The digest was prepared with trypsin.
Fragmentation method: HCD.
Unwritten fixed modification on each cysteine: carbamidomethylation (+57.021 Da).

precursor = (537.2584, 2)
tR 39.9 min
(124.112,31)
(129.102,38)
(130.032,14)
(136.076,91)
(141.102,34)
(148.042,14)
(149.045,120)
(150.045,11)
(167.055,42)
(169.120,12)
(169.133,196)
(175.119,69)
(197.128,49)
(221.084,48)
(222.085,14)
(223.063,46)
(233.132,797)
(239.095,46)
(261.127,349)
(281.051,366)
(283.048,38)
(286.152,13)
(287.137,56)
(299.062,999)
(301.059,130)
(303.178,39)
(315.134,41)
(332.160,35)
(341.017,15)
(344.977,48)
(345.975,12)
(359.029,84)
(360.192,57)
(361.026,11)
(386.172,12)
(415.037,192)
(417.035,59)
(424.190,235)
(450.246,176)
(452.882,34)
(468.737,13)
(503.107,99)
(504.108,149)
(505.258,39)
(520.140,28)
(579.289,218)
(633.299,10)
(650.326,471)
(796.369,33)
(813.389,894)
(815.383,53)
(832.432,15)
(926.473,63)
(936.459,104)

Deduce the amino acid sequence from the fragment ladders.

Precursor: m/z 537.2584; charge: 2+; neutral mass: 1072.502 Da.

y series, read from the C-terminus, beginning at water plus a proton (19.018):
y1 175.119: +156.101 = R
y2 303.178: +128.059 = Q
y3 450.246: +147.068 = F
y4 579.289: +129.043 = E
y5 650.326: +71.037 = A
y6 813.389: +163.063 = Y
y7 926.473: +113.084 = L/I
Gap between the last y ion and the whole peptide (MH+): 147.04 = M(+15.99)

b series, N-terminal residue first, counted from a proton (1.007):
b2 261.127: +260.120 = tentatively L/I + M(+15.99), or P + Y, order unknown
b3 424.190: +163.063 = Y

Match: M[+15.9949]LYAEFQR, calculated mass 1072.501 Da. Caveat: nothing in these steps tells L from I.

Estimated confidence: 99%
Explained peaks: y6 at 813.389, a2 at 233.132, y5 at 650.326, b2 at 261.127, b3 at 424.190, y4 at 579.289, y3 at 450.246, immonium Y at 136.076, y1 at 175.119, y7 at 926.473, b3-CH4SO at 360.192, b2-CH4SO at 197.128, prec-CH4SO^2+ at 505.258, y2 at 303.178, y6-NH3 at 796.369, y2-NH3 at 286.152, y5-NH3 at 633.299